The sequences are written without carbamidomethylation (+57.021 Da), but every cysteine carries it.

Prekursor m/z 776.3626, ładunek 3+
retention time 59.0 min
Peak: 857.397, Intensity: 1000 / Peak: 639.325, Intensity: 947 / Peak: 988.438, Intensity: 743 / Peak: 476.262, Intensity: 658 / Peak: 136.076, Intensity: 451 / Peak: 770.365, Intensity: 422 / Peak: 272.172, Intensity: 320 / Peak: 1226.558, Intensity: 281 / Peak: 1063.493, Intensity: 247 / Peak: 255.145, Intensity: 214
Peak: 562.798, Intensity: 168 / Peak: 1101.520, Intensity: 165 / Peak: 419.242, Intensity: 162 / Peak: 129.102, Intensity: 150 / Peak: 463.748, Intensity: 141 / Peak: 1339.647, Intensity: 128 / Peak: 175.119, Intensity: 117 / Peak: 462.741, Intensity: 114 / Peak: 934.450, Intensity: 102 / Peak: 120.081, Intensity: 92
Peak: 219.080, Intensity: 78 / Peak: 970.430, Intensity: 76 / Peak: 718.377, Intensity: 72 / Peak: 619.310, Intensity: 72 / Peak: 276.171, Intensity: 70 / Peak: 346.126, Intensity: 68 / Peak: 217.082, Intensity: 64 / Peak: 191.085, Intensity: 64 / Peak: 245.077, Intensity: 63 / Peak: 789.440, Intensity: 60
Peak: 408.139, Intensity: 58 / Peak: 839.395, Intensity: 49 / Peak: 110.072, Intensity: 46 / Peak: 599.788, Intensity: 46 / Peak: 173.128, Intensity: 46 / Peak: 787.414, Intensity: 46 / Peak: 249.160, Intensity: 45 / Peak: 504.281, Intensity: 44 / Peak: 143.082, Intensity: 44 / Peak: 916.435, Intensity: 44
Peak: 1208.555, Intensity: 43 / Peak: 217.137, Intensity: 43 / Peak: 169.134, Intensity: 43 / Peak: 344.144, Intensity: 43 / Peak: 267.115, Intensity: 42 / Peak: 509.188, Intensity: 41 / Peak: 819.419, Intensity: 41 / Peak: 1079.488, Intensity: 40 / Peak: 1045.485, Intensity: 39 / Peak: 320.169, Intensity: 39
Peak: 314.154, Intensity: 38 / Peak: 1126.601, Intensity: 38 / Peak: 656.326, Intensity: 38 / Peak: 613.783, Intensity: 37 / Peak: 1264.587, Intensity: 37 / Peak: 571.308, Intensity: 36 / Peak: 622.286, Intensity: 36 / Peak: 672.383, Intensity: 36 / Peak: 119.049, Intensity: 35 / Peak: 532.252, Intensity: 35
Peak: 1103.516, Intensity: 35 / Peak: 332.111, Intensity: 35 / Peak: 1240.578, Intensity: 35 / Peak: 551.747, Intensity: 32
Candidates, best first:
1) FKLDDVTDEYLMSMYGFPR [confident, 99%]
Modifications: none
Monoisotopic mass: 2326.0650 Da
Precursor error: +0.4 ppm
Intensity explained: 83%
Bonds covered: 16 of 18
Source protein: Putative nuclease HARBI1 (HARBI1, Q96MB7)
Protein positions: 25-43
Taxon: Homo sapiens
Measured neutral mass: 2326.066 Da
Peak identities:
Peak: 857.397, Intensity: 1000 y7 / Peak: 639.325, Intensity: 947 y5 / Peak: 988.438, Intensity: 743 y8 / Peak: 476.262, Intensity: 658 y4 / Peak: 136.076, Intensity: 451 Imm-Y / Peak: 770.365, Intensity: 422 y6 / Peak: 272.172, Intensity: 320 y2 / Peak: 1226.558, Intensity: 281 b10 / Peak: 1063.493, Intensity: 247 b9 / Peak: 255.145, Intensity: 214 y2-NH3
Peak: 562.798, Intensity: 168 ? / Peak: 1101.520, Intensity: 165 y9 / Peak: 419.242, Intensity: 162 y3 / Peak: 129.102, Intensity: 150 ? / Peak: 463.748, Intensity: 141 ? / Peak: 1339.647, Intensity: 128 b11 / Peak: 175.119, Intensity: 117 y1 / Peak: 462.741, Intensity: 114 ? / Peak: 934.450, Intensity: 102 b8 / Peak: 120.081, Intensity: 92 Imm-F
Peak: 219.080, Intensity: 78 int. MS / Peak: 970.430, Intensity: 76 y8-H2O / Peak: 718.377, Intensity: 72 b6 / Peak: 619.310, Intensity: 72 b5 / Peak: 276.171, Intensity: 70 b2 / Peak: 346.126, Intensity: 68 int. TDE / Peak: 217.082, Intensity: 64 int. TD / Peak: 191.085, Intensity: 64 int. MS-CO / Peak: 245.077, Intensity: 63 int. DE / Peak: 789.440, Intensity: 60 ?
Peak: 408.139, Intensity: 58 int. DEY / Peak: 839.395, Intensity: 49 y7-H2O / Peak: 110.072, Intensity: 46 ? / Peak: 599.788, Intensity: 46 ? / Peak: 173.128, Intensity: 46 ? / Peak: 787.414, Intensity: 46 ? / Peak: 249.160, Intensity: 45 ? / Peak: 504.281, Intensity: 44 b4 / Peak: 143.082, Intensity: 44 ? / Peak: 916.435, Intensity: 44 b8-H2O
Peak: 1208.555, Intensity: 43 b10-H2O / Peak: 217.137, Intensity: 43 ? / Peak: 169.134, Intensity: 43 ? / Peak: 344.144, Intensity: 43 int. LDD / Peak: 267.115, Intensity: 42 ? / Peak: 509.188, Intensity: 41 int. TDEY / Peak: 819.419, Intensity: 41 b7 / Peak: 1079.488, Intensity: 40 ? / Peak: 1045.485, Intensity: 39 b9-H2O / Peak: 320.169, Intensity: 39 y5^2+
Peak: 314.154, Intensity: 38 ? / Peak: 1126.601, Intensity: 38 ? / Peak: 656.326, Intensity: 38 ? / Peak: 613.783, Intensity: 37 b10^2+ / Peak: 1264.587, Intensity: 37 y10 / Peak: 571.308, Intensity: 36 ? / Peak: 622.286, Intensity: 36 ? / Peak: 672.383, Intensity: 36 ? / Peak: 119.049, Intensity: 35 ? / Peak: 532.252, Intensity: 35 b9^2+
Peak: 1103.516, Intensity: 35 ? / Peak: 332.111, Intensity: 35 ? / Peak: 1240.578, Intensity: 35 ? / Peak: 551.747, Intensity: 32 ?

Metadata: The material is from Homo sapiens. Digestion enzyme: trypsin. Fragmentation type: HCD.